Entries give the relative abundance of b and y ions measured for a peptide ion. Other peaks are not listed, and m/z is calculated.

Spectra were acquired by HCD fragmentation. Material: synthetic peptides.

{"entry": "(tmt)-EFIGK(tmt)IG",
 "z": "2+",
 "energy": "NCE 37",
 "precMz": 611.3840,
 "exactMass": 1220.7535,
 "peaks": [[359.213, 100, "b1"], [432.281, 5, "y6^2"], [506.281, 77, "b2"], [517.326, 72, "b5^2"], [546.381, 16, "y3"], [573.868, 32, "b6^2"], [603.403, 90, "y4"], [619.365, 55, "b3"], [676.387, 19, "b4"], [716.487, 40, "y5"], [863.555, 59, "y6"]]}

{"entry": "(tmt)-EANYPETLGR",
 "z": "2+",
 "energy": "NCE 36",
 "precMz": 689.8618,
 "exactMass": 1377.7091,
 "peaks": [[175.119, 40, "y1"], [232.140, 8, "y2"], [345.224, 7, "y3"], [359.213, 43, "b1"], [430.250, 23, "b2"], [446.272, 33, "y4"], [544.293, 76, "b3"], [575.315, 3, "y5"], [672.367, 46, "y6"], [707.356, 100, "b4"], [804.409, 4, "b5"], [835.431, 19, "y7"], [933.452, 39, "b6"], [949.474, 19, "y8"], [1020.511, 55, "y9"], [1034.499, 18, "b7"], [1147.583, 5, "b8"]]}

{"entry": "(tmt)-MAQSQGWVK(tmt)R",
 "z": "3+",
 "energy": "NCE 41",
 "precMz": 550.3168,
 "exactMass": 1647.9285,
 "peaks": [[175.119, 100, "y1"], [316.226, 4, "y3^2"], [361.211, 38, "b1"], [409.266, 4, "y4^2"], [432.248, 42, "b2"], [437.777, 9, "y5^2"], [532.377, 5, "y2"], [545.322, 15, "y7^2"], [560.306, 45, "b3"], [609.351, 10, "y8^2"], [631.445, 8, "y3"], [644.870, 44, "y9^2"], [647.338, 26, "b4"], [775.397, 18, "b5"], [832.418, 32, "b6"], [874.546, 14, "y5"], [1002.605, 5, "y6"], [1018.498, 11, "b7"], [1089.637, 15, "y7"], [1117.566, 7, "b8"], [1288.732, 6, "y9"]]}

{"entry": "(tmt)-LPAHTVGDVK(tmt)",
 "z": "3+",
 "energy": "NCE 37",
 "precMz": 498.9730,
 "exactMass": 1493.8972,
 "peaks": [[324.200, 2, "y4^2"], [324.705, 46, "b4^2"], [343.254, 23, "b1"], [375.229, 33, "b5^2"], [376.276, 26, "y1"], [440.307, 7, "b2"], [453.274, 2, "b7^2"], [475.344, 44, "y2"], [492.787, 2, "y7^2"], [510.787, 5, "b8^2"], [511.344, 100, "b3"], [576.832, 1, "y9^2"], [590.371, 12, "y3"], [647.393, 67, "y4"], [648.403, 27, "b4"], [746.461, 26, "y5"], [847.509, 13, "y6"], [848.519, 5, "b6"]]}